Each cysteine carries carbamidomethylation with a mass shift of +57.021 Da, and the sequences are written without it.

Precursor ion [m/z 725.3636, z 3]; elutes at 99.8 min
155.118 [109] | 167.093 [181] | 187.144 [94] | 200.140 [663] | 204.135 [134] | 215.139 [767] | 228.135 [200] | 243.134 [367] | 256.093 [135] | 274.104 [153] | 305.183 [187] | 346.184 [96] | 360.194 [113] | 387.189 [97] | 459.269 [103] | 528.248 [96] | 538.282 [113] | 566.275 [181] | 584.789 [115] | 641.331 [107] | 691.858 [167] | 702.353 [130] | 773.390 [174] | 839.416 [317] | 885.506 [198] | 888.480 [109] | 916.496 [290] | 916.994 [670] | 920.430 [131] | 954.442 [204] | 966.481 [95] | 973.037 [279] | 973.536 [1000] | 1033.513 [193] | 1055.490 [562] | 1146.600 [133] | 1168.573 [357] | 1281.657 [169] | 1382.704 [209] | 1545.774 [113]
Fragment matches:
346.18: y4
459.27: y5
702.35: y7
839.42: y8
954.44: y9
1055.49: y10
528.25: y10²⁺
1168.57: y11
584.79: y11²⁺
1281.66: y12
641.33: y12²⁺
1382.70: y13
691.86: y13²⁺
1545.77: y14
773.39: y14²⁺
966.48: y18²⁺
243.13: b2
387.19: b4
215.14: a2
228.14: int LGG
256.09: int EGS-H2O
274.10: int EGS
Top hit: LEGSELYTLITDHNELGGGR, 99%
Elemental formula: C93H148N26O34 | Theoretical neutral mass: 2173.0651 Da | Intensity explained: 50% | Bonds covered: 12 of 19 | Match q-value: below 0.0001 | Protein match: F-actin-capping protein subunit alpha (101738938, A0A8R2ALE2) | Protein positions: 68-87 | Protein's organism: Bombyx mori

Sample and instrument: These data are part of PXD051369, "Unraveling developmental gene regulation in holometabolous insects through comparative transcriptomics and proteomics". Sample source (organism): Bombyx mori. Recorded for this sample: material: whole animal; time: pupa, day 3 post-pupation; stage: pupa. Digest: trypsin. Acquisition details: instrument Orbitrap Exploris 480, fragmentation HCD.